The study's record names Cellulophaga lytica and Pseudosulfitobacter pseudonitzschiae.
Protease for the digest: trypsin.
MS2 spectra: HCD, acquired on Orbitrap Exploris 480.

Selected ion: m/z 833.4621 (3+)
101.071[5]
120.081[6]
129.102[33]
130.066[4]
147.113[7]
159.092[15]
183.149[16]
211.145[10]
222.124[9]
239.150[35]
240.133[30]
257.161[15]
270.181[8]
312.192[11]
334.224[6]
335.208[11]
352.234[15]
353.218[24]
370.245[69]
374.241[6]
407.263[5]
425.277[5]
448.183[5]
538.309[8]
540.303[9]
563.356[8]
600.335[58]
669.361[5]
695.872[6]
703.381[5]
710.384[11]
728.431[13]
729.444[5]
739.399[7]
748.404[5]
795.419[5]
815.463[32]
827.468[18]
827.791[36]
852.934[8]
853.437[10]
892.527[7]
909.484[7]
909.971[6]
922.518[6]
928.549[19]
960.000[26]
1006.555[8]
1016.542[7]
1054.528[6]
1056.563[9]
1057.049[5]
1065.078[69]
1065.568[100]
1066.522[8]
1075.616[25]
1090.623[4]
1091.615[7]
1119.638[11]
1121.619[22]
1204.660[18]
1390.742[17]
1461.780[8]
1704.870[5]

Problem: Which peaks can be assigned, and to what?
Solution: 101.071 [a1], 120.081 [b2-H2O++], 129.102 [y1-H2O], 147.113 [y1], 159.092 [immonium W], 183.149 [internal LP-CO], 211.145 [internal LP], 239.150 [b2-H2O], 240.133 [b2-NH3], 257.161 [b2], 312.192 [internal PIT], 352.234 [b3-H2O], 353.218 [b3-NH3], 370.245 [b3], 374.241 [y3], 425.277 [internal LPIT], 538.309 [y9++], 540.303 [internal PITID], 563.356 [b5-NH3], 600.335 [y5], 695.872 [y11++], 703.381 [b12-H2O++], 710.384 [y18+++], 728.431 [y6], 795.419 [y13++], 815.463 [y7], 827.791 [prec-NH3+++], 852.934 [y14++], 853.437 [y14++ isotope], 909.484 [y15++], 928.549 [y8], 960.000 [y16++], 1016.542 [y17++], 1056.563 [y18-NH3++], 1065.078 [y18++], 1075.616 [y9], 1090.623 [b10-H2O], 1091.615 [b10-NH3], 1121.619 [y19++], 1204.660 [y10], 1390.742 [y11], 1461.780 [y12], 1704.870 [y14]

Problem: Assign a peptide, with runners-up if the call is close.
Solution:
- QKLPITIDQAWEFLSKPENLK - very high, 99%